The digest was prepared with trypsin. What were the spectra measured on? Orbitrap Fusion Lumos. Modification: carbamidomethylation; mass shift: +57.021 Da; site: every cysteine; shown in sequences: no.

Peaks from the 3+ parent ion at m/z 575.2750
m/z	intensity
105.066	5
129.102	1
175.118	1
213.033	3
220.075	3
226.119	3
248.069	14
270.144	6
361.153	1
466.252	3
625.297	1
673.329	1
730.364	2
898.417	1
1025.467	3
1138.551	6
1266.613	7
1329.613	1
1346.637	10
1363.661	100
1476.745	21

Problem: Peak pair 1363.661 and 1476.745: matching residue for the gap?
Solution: The observed gap, 113.084, agrees with the residue mass of leucine or isoleucine (L/I), 113.084.

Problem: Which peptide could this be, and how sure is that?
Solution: {"SCLPQLNCERPHGR": "99%"}

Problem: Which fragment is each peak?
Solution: y1 175.118 | a2 220.075 | internal-PQ 226.119 | b2 248.069 | b3 361.153 | y4 466.252 | y10-NH3++ 625.297 | y11-H2O++ 673.329 | y12-NH3++ 730.364 | y8 1025.467 | y9 1138.551 | y10 1266.613 | y11-NH3 1346.637 | y11 1363.661 | y12 1476.745

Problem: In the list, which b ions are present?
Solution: b2 and b3.

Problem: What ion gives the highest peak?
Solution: The annotation at m/z 1363.661 is y11, which stands for the last 11 residues (PQLNCERPHGR), charge 1+.

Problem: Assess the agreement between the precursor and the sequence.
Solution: The error is -0.6 ppm relative to the theoretical m/z of 575.2754.